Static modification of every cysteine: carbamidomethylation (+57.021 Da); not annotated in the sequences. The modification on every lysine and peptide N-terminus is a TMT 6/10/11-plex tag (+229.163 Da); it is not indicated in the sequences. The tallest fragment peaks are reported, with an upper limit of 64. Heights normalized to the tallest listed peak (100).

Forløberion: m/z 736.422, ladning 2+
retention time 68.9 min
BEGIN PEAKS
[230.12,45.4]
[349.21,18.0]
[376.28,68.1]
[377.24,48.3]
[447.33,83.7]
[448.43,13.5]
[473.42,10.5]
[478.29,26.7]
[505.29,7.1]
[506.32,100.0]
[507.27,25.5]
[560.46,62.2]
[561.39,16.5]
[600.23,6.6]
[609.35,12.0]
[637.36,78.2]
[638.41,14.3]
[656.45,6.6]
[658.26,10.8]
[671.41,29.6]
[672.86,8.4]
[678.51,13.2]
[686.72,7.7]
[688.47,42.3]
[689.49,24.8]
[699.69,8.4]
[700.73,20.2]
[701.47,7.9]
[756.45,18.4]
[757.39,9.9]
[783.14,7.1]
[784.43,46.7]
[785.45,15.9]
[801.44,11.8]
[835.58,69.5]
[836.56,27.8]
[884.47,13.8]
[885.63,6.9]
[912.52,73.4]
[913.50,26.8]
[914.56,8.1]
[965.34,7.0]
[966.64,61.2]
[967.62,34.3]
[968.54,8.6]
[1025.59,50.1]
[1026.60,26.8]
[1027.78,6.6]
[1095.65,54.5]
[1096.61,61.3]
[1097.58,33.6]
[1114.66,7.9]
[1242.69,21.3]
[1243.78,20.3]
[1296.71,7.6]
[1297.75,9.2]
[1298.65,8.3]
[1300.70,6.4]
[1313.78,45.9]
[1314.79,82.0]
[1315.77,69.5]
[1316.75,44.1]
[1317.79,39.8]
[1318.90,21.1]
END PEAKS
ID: FEMFQLAK (high, 99%)
Mods: only the fixed ones
Elemental formula: C64[13C]8H112N12[15N]2O16S
Calculated mass: 1470.8311 Da
Intensity explained: 65%
Bonds covered: 7 of 7
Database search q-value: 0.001
Precursor neutral mass: 1470.829 Da
Fragment assignments:
- y1, 376.28
- y2, 447.33
- y3, 560.46
- y4, 688.47
- y5, 835.58
- y6, 966.64
- y7, 1095.65
- b2, 506.32
- b3, 637.36
- b4, 784.43
- b5, 912.52
- b6, 1025.59
- b7, 1096.61
- y4-NH3, 671.41
- a1, 349.21
- a2, 478.29
- a3, 609.35
- a4, 756.45
- a5, 884.47
- y2 M+1, 448.43
- b2 M+1, 507.27
- y3 M+1, 561.39
- b3 M+1, 638.41
- y4 M+1, 689.49
- b4 M+1, 785.45
- y5 M+1, 836.56
- b5 M+1, 913.50
- y6 M+1, 967.62
- b6 M+1, 1026.60
- b7 M+1, 1097.58

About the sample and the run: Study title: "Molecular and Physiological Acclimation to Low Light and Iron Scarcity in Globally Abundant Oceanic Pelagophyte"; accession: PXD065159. Species of origin: Pelagomonas calceolata. Cell pellets lysed, proteins reduced, alkylated, trypsin digested, C18 desalted, TMT10plex labelled with pooled reference channels, five sets fractionated by high-pH C18 and analysed on an LTQ Orbitrap Velos. The sample: strain: CCMP1756; material: cells; medium: Aquil synthetic seawater; mixed conditions: iron replete, deplete and resupply at high and low light, day and night, plus pooled reference; fraction: 10. Protease used: trypsin. These are CID spectra acquired on LTQ Orbitrap Velos. MS2 resolution: low (0.5 m/z tolerance).